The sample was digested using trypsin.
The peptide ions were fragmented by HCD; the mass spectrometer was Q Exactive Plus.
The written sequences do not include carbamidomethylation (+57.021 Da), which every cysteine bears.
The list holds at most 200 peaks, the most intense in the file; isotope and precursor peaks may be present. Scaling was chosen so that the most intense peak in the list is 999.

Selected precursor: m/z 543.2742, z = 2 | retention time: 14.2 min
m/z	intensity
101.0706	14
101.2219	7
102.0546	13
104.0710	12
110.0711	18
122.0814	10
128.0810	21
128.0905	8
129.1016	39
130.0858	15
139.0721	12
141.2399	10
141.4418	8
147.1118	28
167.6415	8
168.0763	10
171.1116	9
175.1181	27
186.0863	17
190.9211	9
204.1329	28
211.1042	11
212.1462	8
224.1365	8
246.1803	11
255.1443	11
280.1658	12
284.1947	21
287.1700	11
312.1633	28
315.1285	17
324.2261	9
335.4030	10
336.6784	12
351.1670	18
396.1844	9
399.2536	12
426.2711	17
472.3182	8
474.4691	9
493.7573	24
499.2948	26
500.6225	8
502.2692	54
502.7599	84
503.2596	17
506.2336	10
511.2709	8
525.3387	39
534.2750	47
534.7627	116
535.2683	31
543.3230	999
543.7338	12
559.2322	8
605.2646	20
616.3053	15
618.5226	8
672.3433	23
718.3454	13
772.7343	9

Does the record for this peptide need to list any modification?
Yes, it is modified: oxidation on M8.

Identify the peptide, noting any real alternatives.
QGEVHAIM(ox)GK
How sure: confident
Alternatives: none close

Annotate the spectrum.
101.0706	a1
102.0546	immonium E
110.0711	immonium H
129.1016	y1-18
130.0858	y1-17
147.1118	y1
168.0763	b2-18
186.0863	b2
204.1329	y2
287.1700	y3-64
315.1285	b3
336.6784	y6^2+
351.1670	y3
396.1844	b4-18
511.2709	parent-64^2+
534.7627	parent-17^2+
535.2683	parent-17^2+ M+1
605.2646	b6-17
672.3433	y6
718.3454	b7-17

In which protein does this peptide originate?
ABC transporter domain-containing protein (AXG93_638s1440, A0A176W6Z8), residues 136 to 145.